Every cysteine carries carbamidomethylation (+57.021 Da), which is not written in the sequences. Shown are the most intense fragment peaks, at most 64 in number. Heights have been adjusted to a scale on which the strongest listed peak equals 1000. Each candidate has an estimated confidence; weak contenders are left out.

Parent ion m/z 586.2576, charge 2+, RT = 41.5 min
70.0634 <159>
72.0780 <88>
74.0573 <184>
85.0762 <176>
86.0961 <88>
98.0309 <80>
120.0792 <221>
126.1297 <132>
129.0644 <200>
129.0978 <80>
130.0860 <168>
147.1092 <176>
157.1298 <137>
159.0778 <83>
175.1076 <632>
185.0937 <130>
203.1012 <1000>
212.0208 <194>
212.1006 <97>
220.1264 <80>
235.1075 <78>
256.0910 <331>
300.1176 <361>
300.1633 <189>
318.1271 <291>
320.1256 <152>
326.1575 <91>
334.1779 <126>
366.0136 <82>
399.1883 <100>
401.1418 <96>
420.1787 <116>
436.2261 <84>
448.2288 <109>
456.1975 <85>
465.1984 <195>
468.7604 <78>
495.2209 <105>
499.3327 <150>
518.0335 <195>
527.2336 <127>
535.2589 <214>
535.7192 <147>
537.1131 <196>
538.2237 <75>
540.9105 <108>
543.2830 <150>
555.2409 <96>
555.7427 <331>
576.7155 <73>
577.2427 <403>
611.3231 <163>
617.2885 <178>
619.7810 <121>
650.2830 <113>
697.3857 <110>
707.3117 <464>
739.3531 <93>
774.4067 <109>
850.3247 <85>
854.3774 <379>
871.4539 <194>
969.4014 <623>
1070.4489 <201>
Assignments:
- y3, 448.23
- y4, 535.26
- y5, 650.28
- y6, 707.31
- y7, 854.38
- y8, 969.40
- y9, 1070.45
- b2, 203.10
- b3, 318.13
- b4, 465.20
- b2-H2O, 185.09
- b3-H2O, 300.12
- a2, 175.11
- parent-H2O^2+, 577.24
- F immonium, 120.08
Putative peptide: TTDFGDSWSR, 99%
Modified residues: none
Chemical formula: C50H70N14O19
Explained intensity: 45%
Bond coverage: 7 of 9
Protein: BNR repeat-containing protein (HFX_0363, I3R1I9)
Residues: 310-319
Species: Haloferax mediterranei
Order taken from the database: W8-R10

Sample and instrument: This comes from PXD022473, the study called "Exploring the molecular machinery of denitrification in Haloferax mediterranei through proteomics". Sample from Haloferax mediterranei ATCC 33500. The sample: strain: R-4 (ATCC 33500); material: membrane fraction (detergent micelles); genotype: wild type; treatment: anaerobic with 50 mM nitrate (denitrifying); time: 6 days anaerobic incubation; medium: 20% salt water with 0.5% yeast extract; extract: Triton X-100 solubilised membrane proteins; method: reversed-phase peptide LC, positive ESI QTOF, Auto MS/MS. The enzyme used for digestion was trypsin. Note that fragmentation was by CID.